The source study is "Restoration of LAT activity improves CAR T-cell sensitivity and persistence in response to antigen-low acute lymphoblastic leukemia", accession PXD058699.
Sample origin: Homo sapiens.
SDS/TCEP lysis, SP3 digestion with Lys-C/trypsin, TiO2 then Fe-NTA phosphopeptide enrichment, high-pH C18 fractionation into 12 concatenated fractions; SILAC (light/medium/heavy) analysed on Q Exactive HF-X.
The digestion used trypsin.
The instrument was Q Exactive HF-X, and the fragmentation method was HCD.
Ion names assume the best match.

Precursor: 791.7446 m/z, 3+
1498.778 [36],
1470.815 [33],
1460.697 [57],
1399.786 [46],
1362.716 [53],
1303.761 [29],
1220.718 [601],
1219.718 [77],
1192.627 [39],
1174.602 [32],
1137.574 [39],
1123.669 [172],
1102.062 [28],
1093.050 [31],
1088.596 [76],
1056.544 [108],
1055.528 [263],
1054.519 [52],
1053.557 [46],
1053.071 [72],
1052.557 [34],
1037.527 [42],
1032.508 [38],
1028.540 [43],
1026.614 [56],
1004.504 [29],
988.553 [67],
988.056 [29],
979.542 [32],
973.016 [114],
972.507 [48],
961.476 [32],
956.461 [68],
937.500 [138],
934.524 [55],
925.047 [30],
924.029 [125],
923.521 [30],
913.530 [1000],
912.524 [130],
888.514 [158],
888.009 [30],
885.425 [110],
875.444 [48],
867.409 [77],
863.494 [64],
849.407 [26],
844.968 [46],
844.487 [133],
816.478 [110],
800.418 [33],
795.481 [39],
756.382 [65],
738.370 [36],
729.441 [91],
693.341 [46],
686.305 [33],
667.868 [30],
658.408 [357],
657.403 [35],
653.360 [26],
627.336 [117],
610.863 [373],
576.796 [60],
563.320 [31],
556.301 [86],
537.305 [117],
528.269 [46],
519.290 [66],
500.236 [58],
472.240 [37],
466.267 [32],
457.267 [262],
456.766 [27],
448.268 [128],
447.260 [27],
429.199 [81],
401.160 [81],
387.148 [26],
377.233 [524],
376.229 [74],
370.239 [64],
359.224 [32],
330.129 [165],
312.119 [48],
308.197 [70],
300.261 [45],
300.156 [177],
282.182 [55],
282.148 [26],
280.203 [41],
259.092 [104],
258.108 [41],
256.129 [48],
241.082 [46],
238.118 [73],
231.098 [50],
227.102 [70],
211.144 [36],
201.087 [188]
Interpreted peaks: 201.087 internal-AE | 211.144 internal-PL | 227.102 internal-PE | 231.098 internal-EE-CO | 238.118 internal-PSA-H2O | 241.082 internal-EE-H2O | 256.129 internal-PSA | 258.108 internal-EAG | 259.092 internal-EE | 282.148 b3-H2O+ | 282.182 internal-APL | 300.156 b3+ | 308.197 internal-PPL | 312.119 internal-AEE-H2O | 330.129 internal-AEE | 359.224 y3-H2O+ | 377.233 y3+ | 387.148 internal-EEAG | 429.199 b4+ | 448.268 y4+ | 457.267 y9++ | 466.267 internal-PLPSA | 472.240 a5+ | 500.236 b5+ | 528.269 b11-H3PO4++ | 537.305 internal-PSAPLA | 563.320 internal-PPLPSA | 576.796 b12-H3PO4++ | 610.863 y12++ | 658.408 y6+ | 686.305 b7+ | 729.441 y7+ | 795.481 y16-H3PO4++ | 800.418 b8-H2O+ | 816.478 y8+ | 849.407 b17-H2O++ | 875.444 b9+ | 888.514 y18-H3PO4++ | 913.530 y9+ | 924.029 y19-H3PO4++ | 937.500 y18++ | 973.016 y19++ | 988.553 y20-H3PO4++ | 1026.614 y10+ | 1028.540 y20-H2O++ | 1037.527 y20++ | 1053.071 y21-H3PO4++ | 1055.528 b11-H3PO4+ | 1088.596 y22-H3PO4++ | 1093.050 y21-H2O++ | 1102.062 y21++ | 1123.669 y11+ | 1137.574 y22++ | 1220.718 y12+ | 1303.761 y13-H3PO4+ | 1362.716 b14-H3PO4+ | 1460.697 b14+ | 1498.778 y14+
Plausible peptides:
1) VAEEAGEK(+4)GPT(ph)PPLPSAPLAPEK(+4) - very high
Error: +0.1 ppm
Share of listed intensity explained: 75%
Backbone bonds with an ion: 16 of 22
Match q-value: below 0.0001
Protein: AT-rich interactive domain-containing protein 5B (ARID5B, Q14865)
Species: Homo sapiens
Measured neutral mass: 2372.212 Da